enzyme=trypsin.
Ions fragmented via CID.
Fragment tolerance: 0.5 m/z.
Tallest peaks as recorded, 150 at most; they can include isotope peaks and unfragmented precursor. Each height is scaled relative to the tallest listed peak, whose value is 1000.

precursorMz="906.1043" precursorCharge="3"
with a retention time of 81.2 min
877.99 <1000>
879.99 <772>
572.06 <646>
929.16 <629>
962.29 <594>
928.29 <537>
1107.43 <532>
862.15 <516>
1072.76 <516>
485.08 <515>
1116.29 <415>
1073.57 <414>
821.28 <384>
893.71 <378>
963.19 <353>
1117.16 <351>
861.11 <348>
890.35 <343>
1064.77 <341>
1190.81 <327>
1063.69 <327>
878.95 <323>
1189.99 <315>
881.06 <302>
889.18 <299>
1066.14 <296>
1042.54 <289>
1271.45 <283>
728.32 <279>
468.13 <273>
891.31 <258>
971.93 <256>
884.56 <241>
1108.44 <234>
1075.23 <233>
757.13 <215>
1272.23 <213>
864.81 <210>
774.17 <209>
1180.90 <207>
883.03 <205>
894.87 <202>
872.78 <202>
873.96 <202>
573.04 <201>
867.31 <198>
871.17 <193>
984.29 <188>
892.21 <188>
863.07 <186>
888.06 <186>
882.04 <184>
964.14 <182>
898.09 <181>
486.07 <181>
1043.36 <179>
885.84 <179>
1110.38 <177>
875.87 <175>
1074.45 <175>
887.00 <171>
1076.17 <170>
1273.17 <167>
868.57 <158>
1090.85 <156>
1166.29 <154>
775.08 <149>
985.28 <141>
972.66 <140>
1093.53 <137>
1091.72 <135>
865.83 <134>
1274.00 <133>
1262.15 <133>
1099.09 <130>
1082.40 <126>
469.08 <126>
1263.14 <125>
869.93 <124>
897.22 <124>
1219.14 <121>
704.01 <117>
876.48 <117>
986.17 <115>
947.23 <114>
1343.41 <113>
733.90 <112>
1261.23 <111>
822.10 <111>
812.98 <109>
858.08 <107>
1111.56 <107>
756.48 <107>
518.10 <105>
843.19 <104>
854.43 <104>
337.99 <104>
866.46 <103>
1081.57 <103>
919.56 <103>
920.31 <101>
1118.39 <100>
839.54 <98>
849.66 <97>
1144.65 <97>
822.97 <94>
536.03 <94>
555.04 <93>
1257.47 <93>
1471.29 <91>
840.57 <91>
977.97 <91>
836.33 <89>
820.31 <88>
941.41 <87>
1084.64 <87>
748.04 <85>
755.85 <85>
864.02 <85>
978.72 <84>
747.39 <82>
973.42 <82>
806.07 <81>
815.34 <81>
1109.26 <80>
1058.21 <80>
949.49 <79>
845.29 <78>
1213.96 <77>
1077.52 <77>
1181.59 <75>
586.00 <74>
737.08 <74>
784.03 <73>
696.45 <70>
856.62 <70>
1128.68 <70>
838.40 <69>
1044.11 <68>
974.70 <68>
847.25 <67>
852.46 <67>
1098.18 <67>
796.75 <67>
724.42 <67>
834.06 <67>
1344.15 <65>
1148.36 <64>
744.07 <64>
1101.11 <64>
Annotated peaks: 337.99 is y2 +YR | 485.08 is y3 +F | 572.06 is y4 +S | 774.17 is y5 +W[+15.9949] | 962.29 is y7 +TS | 1075.23 is y8 +L | 1261.23 is y10 +GE | 1042.54 is y18^2 | 1090.85 is y19^2 +P | 536.03 is b4 | 728.32 is b13^2 | 821.28 is b15^2 +GE | 877.99 is b16^2 +L | 928.29 is b17^2 +T | 971.93 is b18^2 +S | 1072.76 is b19^2 +W[+15.9949] | 1116.29 is b20^2 +S | 1189.99 is b21^2 +F | 1271.45 is b22^2 +Y | 852.46 is y14-18^2 | 518.10 is b4-18 | 1107.43 is b20-18^2 | 757.13 is y5-17 or b14^2 | 861.11 is y6 or y14^2 | 486.07 is y3 iso1 | 573.04 is y4 iso1 | 963.19 is y7 iso1 | 1076.17 is y8 iso1
Sequence: DYKEPPPAPLFEAGELTSW[+15.9949]SFYR
Assignment confidence: strong
Close rivals: none
PTMs: oxidation on W19
Chemical formula: C128H178N28O38
Monoisotopic mass: 2715.2857 Da
Matched intensity: 33%
Backbone bonds with an ion: 11 of 22
Neutral mass: 2715.291 Da
Order not fixed by the main ion series: D1-E4, P6-A13, G14-E15